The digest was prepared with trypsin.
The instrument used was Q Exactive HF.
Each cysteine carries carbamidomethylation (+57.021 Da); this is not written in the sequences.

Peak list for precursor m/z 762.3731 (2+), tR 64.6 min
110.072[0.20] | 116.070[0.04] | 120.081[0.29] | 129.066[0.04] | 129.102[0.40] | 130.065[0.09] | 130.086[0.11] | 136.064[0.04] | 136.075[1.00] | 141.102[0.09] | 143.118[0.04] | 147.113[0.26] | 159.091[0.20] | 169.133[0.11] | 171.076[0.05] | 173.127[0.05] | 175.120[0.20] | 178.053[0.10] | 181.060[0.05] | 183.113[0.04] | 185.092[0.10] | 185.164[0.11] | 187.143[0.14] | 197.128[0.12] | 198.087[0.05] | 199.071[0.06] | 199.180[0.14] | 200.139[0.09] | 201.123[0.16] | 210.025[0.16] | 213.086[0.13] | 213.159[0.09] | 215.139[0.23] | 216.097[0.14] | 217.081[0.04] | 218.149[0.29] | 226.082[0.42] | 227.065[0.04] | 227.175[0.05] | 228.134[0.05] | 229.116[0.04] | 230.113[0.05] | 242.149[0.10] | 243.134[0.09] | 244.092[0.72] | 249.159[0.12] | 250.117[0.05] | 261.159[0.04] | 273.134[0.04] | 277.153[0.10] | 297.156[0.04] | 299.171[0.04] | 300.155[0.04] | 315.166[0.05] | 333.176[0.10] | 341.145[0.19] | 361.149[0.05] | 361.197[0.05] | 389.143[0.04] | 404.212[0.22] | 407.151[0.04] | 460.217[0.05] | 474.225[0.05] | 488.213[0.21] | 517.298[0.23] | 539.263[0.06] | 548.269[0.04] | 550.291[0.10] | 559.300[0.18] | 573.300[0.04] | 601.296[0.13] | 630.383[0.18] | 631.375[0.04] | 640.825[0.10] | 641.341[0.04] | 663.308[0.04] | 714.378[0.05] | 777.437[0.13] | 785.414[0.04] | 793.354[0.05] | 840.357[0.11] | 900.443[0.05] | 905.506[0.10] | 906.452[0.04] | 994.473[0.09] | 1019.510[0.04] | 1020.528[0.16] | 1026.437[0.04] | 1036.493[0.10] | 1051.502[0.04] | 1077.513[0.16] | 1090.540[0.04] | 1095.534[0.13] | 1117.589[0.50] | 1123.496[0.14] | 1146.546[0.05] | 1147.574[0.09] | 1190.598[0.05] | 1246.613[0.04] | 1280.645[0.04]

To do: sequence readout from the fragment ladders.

Precursor neutral mass is 1522.732 Da (m/z 762.3731, charge state 2+).

For the y series, read from the C-terminus and start from water plus a proton (19.018):
y1 147.113: +128.095 = K
y2 218.149: +71.036 = A
y3 333.176: +115.027 = D
y4 404.212: +71.036 = A
y5 517.298: +113.086 = L/I
y6 630.383: +113.085 = L/I
y7 777.437: +147.054 = F
y8 905.506: +128.069 = Q
y9 1020.528: +115.022 = D
y10 1117.589: +97.061 = P
y11 1280.645: +163.056 = Y
The last y ion falls 243.09 short of MH+, which corresponds to tentatively D + Q, or E + N, or G + W, order unknown

b ions, from the N-terminus, starting at a proton (1.007):
b2 244.092: +243.085 = tentatively D + Q, or E + N, or G + W, order unknown
b3 407.151: +163.059 = Y

From these steps alone: [gap 243.085]YPDQFLLADAK. L = Leu or Ile.

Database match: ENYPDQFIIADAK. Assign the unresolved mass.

The gap of 243.085 is EN, calculated 243.086.
The peptide's calculated mass is 1522.730 Da.

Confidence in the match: 99%
Assignments: 120.081 Imm-F | 129.102 y1-H2O | 130.086 y1-NH3 | 136.075 Imm-Y | 147.113 y1 | 185.092 PD-CO internal | 199.180 II-CO internal | 200.139 y2-H2O | 201.123 y2-NH3 | 213.086 PD internal | 216.097 a2 | 218.149 y2 | 226.082 b2-H2O | 227.065 b2-NH3 | 227.175 II internal | 244.092 b2 | 261.159 FI internal | 300.155 IAD internal | 315.166 y3-H2O | 333.176 y3 | 341.145 PDQ internal | 389.143 b3-H2O | 404.212 y4 | 407.151 b3 | 488.213 PDQF internal | 517.298 y5 | 550.291 y10-H2O++ | 559.300 y10++ | 601.296 PDQFI internal | 630.383 y6 | 640.825 y11++ | 714.378 PDQFII internal | 777.437 y7 | 905.506 y8 | 1020.528 y9 | 1117.589 y10 | 1280.645 y11